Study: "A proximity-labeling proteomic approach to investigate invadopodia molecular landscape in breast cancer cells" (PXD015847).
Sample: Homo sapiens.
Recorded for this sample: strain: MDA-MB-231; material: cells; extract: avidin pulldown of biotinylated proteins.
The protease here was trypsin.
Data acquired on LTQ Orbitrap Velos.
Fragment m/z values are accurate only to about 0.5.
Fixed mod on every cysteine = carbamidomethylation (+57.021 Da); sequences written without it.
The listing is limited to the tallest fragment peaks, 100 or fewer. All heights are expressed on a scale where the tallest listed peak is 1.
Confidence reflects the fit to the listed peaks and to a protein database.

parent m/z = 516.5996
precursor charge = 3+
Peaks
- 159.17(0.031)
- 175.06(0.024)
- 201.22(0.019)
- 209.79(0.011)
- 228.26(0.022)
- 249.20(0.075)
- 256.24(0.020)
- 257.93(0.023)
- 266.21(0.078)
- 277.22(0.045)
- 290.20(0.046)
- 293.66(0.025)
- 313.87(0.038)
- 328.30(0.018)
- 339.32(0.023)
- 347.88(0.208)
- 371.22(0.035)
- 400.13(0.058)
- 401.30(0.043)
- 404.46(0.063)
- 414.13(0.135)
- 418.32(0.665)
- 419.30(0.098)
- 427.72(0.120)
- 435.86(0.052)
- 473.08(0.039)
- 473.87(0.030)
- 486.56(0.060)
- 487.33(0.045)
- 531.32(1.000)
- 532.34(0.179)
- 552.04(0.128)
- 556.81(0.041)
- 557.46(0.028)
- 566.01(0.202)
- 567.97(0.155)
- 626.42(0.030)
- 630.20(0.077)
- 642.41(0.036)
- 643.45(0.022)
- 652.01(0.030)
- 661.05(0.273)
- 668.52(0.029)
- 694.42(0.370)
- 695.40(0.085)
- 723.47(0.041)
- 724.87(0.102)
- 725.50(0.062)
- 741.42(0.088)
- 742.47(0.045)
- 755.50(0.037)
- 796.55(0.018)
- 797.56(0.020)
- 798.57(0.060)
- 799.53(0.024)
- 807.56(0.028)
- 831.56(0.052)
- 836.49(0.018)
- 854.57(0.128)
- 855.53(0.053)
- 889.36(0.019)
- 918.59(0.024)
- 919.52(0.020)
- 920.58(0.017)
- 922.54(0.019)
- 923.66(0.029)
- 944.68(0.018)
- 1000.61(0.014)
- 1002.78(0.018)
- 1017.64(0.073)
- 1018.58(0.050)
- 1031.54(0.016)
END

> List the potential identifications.
#1 RASMTMTTHLRSR	highly likely

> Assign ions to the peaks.
175.06 = y1, 228.26 = b2, 418.32 = y3, 419.30 = y3 isotope, 435.86 = y7^2, 531.32 = y4, 532.34 = y4 isotope, 552.04 = y9^2, 566.01 = b10^2, 661.05 = y11^2, 668.52 = y5, 1017.64 = b9, 1018.58 = b9 isotope

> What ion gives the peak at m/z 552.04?
The peak at m/z 552.04 belongs to y9^2, i.e. the last 9 residues (TMTTHLRSR), charge 2+.

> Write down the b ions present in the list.
b2, b9 and b10.

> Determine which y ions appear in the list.
y1, y3, y4, y5, y7, y9 and y11.

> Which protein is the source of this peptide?
Ribosome biogenesis inhibitor MINAS-60 (RBM10, P0DW28), residues 50 to 62.